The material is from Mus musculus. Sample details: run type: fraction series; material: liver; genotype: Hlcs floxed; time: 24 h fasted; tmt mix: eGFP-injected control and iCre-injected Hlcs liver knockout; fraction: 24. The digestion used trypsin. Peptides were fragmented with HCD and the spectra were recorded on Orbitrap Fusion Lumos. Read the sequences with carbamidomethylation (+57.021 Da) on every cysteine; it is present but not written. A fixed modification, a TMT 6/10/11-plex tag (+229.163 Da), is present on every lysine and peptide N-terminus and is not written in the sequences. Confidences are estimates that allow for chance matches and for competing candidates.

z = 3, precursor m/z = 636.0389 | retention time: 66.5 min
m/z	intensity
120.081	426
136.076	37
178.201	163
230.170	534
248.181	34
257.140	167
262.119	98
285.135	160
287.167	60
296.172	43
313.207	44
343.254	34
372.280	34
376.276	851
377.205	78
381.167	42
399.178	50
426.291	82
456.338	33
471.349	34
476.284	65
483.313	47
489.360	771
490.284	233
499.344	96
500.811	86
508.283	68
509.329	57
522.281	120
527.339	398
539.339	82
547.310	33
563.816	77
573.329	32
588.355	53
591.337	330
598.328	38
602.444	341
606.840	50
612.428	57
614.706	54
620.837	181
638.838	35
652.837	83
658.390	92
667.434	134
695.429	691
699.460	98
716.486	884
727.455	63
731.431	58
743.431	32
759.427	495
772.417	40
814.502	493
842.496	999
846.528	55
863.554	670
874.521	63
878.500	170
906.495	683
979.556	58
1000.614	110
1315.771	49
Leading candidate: M(ox)LTPAFHFNILK (near certain)
Modified residues: oxidation on M1; Theoretical neutral mass: 1905.0952 Da; Precursor error: -0.2 ppm; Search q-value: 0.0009; Neutral mass: 1905.095 Da; Residues whose order the peaks leave open: L2-T3, P4-A5
Annotated peaks: 120.081 -> F immonium | 230.170 -> intact tag | 257.140 -> int FH-CO | 262.119 -> int FN | 285.135 -> int FH | 376.276 -> y1 | 377.205 -> b1 | 399.178 -> int HFN | 426.291 -> b2-CH4SO | 471.349 -> y2-H2O | 489.360 -> y2 | 500.811 -> y6++ | 522.281 -> b7++ | 527.339 -> b3-CH4SO | 573.329 -> b3-H2O | 591.337 -> b3 | 602.444 -> y3 | 614.706 -> prec-CH4SO+++ | 652.837 -> b9++ | 658.390 -> y9++ | 695.429 -> b5-CH4SO | 699.460 -> y4-NH3 | 716.486 -> y4 | 731.431 -> a5 | 759.427 -> b5 | 842.496 -> b6-CH4SO | 846.528 -> y5-NH3 | 863.554 -> y5 | 878.500 -> a6 | 906.495 -> b6 | 979.556 -> b7-CH4SO | 1000.614 -> y6 | 1315.771 -> y9